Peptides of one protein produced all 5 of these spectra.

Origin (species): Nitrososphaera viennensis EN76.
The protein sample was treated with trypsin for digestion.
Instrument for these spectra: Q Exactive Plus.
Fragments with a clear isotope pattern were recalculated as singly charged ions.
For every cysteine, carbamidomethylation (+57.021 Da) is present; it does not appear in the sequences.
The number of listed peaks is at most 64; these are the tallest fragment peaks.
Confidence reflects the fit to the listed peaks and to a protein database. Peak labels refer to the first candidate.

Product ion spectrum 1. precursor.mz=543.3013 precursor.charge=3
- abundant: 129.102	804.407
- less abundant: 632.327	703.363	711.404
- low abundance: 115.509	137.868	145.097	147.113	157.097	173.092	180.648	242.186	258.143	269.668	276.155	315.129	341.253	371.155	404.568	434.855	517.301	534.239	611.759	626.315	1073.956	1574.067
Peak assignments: 129.102 [y1-H2O], 145.097 [int(TA-CO)], 147.113 [y1], 173.092 [int(TA)], 242.186 [b2], 258.143 [y2-H2O], 276.155 [y2], 315.129 [int(ADQ)], 341.253 [b3], 371.155 [int(PSGE)], 517.301 [y4], 632.327 [y5], 703.363 [y6], 711.404 [b7], 804.407 [y7]
Best candidate: IKVPSGEITADQIEK
Confidence: secure
Next best: none found

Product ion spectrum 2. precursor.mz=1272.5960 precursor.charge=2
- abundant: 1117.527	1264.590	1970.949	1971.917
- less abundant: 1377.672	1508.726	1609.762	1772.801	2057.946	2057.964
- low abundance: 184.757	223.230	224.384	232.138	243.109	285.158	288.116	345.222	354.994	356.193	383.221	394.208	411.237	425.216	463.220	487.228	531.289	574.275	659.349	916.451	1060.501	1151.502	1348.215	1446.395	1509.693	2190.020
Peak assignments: 232.138 [y2], 243.109 [int(GNA)], 285.158 [b3], 345.222 [y3], 356.193 [b4], 463.220 [int(PTYT)], 487.228 [b5], 531.289 [y5], 574.275 [b6], 659.349 [y6], 916.451 [y9], 1060.501 [y11], 1117.527 [y12], 1264.590 [y13], 1377.672 [y14], 1508.726 [y15], 1609.762 [y16], 1772.801 [y17], 1970.949 [y19], 2057.964 [y20]
Best candidate: IGNAMSPTYTMLFGGSAGEQGELGR
Confidence: secure
Next best: none found

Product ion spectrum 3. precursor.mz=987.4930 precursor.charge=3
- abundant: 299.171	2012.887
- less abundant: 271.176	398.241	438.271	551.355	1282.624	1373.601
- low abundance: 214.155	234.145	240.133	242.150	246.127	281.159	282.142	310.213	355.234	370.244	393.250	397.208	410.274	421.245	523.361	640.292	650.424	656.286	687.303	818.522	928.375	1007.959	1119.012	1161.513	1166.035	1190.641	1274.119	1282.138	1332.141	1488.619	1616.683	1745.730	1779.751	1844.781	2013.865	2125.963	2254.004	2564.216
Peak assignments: 214.155 [int(IQ-CO)], 234.145 [y2], 242.150 [int(IQ)], 271.176 [a3], 281.159 [b3-H2O], 282.142 [b3-NH3], 299.171 [b3], 310.213 [int(LVP)], 355.234 [int(IQL)], 370.244 [a4], 397.208 [int(PAVE)], 398.241 [b4], 438.271 [int(PVIQ)], 551.355 [int(PVIQL)], 640.292 [int(PAVEQD)], 656.286 [y6], 687.303 [y12++], 1119.012 [y20-NH3++], 1161.513 [y10], 1282.138 [y23++], 1373.601 [y12], 1488.619 [y13], 1616.683 [y14], 1745.730 [y15], 1844.781 [y16], 2012.887 [y18], 2125.963 [y19], 2254.004 [y20]
Best candidate: NALVPVIQLPAVEQDPDAYRDYGSDSK
Confidence: secure
Next best: none found

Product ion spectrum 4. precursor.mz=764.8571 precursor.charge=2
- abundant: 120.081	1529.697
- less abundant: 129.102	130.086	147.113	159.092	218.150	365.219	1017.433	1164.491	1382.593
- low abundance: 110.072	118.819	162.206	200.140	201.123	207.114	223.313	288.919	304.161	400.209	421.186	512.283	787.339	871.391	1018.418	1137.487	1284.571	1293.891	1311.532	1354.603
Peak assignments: 120.081 [F immonium], 129.102 [y1-H2O], 130.086 [y1-NH3], 147.113 [y1], 159.092 [W immonium], 200.140 [y2-H2O], 201.123 [y2-NH3], 218.150 [y2], 365.219 [y3], 400.209 [b3], 512.283 [y4], 787.339 [b6], 1017.433 [b8], 1164.491 [b9], 1354.603 [a11], 1382.593 [b11]
Best candidate: WGREEETEFFAK
Confidence: secure
Next best: none found

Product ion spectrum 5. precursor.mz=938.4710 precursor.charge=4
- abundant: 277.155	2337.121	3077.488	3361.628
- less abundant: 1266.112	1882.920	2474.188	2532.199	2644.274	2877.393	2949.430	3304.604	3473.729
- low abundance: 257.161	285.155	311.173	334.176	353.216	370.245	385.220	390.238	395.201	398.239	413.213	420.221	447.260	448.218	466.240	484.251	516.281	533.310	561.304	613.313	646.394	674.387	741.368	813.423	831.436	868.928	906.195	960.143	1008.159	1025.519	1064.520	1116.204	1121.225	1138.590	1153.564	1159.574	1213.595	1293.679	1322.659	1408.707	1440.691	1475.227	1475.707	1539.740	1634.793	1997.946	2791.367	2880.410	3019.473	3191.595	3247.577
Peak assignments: 257.161 [y2-NH3], 277.155 [b2], 285.155 [int(LGGG)], 334.176 [int(YLG)], 390.238 [b3], 447.260 [b4], 533.310 [a6], 561.304 [b6], 646.394 [a7], 674.387 [b7], 960.143 [y25+++], 1121.225 [y32+++], 1266.112 [y22++], 1293.679 [y11], 1322.659 [y23++], 1408.707 [y12], 1475.227 [y26++], 1634.793 [y14], 1882.920 [y16], 1997.946 [y17], 2337.121 [y20], 2474.188 [y21], 2644.274 [y23], 2791.367 [y24], 2949.430 [y26], 3077.488 [y28], 3247.577 [y30], 3304.604 [y31], 3361.628 [y32]
Best candidate: IYLGGGLGAASFIGHPLEDFTPEDRVLSTCMATVR
Confidence: secure
Next best: none found

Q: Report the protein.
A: Putative ferredoxin-dependent sulfite reductase (sir, A0A060HMR1).

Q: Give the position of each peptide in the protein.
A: WGREEETEFFAK (29-40), IKVPSGEITADQIEK (78-92), IYLGGGLGAASFIGHPLEDFTPEDRVLSTCMATVR (226-260), IGNAMSPTYTMLFGGSAGEQGELGR (505-529), NALVPVIQLPAVEQDPDAYRDYGSDSK (584-610).

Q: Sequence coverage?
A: Of 622 residues, they cover 114 (18%).